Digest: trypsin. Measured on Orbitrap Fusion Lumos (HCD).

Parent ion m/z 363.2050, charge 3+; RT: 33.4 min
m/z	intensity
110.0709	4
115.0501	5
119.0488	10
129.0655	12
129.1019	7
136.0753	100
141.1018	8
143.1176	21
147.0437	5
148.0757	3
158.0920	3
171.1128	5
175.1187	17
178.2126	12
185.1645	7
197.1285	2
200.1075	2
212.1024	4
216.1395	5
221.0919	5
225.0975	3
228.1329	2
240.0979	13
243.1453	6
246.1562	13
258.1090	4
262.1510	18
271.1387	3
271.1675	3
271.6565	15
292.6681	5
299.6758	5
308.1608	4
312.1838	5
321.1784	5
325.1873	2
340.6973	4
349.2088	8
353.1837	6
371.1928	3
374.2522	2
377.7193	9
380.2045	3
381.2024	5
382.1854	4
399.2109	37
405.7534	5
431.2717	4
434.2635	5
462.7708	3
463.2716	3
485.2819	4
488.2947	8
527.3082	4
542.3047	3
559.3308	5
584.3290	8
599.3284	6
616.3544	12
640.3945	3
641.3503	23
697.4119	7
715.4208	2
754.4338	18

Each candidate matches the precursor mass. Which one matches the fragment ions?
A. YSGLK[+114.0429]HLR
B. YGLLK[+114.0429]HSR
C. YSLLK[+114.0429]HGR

Best fit: B

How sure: secure
Identified fragments: imm Y (136.0753), y3 (399.2109), y4 (641.3503), GL-CO internal (143.1176), y2 (262.1510), y5 (754.4338), y1 (175.1187), y5^2 (377.7193), GL internal (171.1128), y6^2 (434.2635), y3-H2O (381.2024), y4^2 (321.1784), b2 (221.0919), imm H (110.0709), y3-NH3 (382.1854), y7^2 isotope (463.2716), K[+114.0429]H internal (380.2045), y7^2 (462.7708), y1-NH3 (158.0920), HS internal (225.0975), y3^2 (200.1075)